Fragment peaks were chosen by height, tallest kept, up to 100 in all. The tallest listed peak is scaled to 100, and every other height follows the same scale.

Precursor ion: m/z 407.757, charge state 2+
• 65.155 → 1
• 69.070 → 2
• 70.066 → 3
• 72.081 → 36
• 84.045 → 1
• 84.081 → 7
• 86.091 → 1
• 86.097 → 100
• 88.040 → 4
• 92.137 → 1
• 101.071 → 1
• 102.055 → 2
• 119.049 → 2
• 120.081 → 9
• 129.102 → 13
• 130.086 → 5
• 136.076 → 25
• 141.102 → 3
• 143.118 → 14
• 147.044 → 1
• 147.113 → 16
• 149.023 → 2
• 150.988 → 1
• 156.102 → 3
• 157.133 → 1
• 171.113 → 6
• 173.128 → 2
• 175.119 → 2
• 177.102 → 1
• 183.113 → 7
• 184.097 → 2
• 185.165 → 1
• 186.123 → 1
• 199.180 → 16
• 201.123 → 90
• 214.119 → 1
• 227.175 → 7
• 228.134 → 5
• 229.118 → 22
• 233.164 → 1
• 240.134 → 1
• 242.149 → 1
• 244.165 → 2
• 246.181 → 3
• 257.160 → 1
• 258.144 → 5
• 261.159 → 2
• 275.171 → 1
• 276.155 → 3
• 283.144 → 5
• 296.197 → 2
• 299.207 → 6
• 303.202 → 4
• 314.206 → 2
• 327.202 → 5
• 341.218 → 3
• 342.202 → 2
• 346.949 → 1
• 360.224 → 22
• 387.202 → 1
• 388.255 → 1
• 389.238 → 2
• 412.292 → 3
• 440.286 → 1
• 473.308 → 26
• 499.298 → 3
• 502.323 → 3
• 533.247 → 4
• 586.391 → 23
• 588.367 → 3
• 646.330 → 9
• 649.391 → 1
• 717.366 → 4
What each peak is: y1 = 147.113, y2 = 246.181, y3 = 303.202, y4 = 360.224, y5 = 473.308, y6 = 586.391, b2 = 229.118, b3 = 342.202, y1-H2O = 129.102, y1-NH3 = 130.086, a1 = 88.040, a2 = 201.123, a3 = 314.206, int. IG-CO = 143.118, int. IG = 171.113, int. LI-CO = 199.180, int. GGV = 214.119, int. LI = 227.175, int. IGG = 228.134, int. IGGV = 327.202, int. IIGG = 341.218, immonium V = 72.081, immonium K-NH3 = 84.081, immonium L/I = 86.097
Possible peptides:
1. DLIIGGVK - firm
Modifications: none | Formula: C37H67N9O11 | Calculated mass: 813.4960 Da | Share of listed intensity explained: 75% | Bond coverage: 6 of 7 | Source protein: 2-C-methyl-D-erythritol 2,4-cyclodiphosphate synthase (ispF, C7G6V0) | Taxon: Roseburia intestinalis | Precursor neutral mass: 813.499 Da | Stretches of unproven order: D1-L2

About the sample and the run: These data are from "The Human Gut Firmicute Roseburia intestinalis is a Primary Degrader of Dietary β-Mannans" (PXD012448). The sample originates from Roseburia intestinalis L1-82. Sample details: strain: L1-82; genome: PRJNA30005; medium: YCFA with 0.5% glucose; time: mid-exponential phase. Protein cleavage by trypsin. The spectra come from Q Exactive, and fragmentation was by HCD.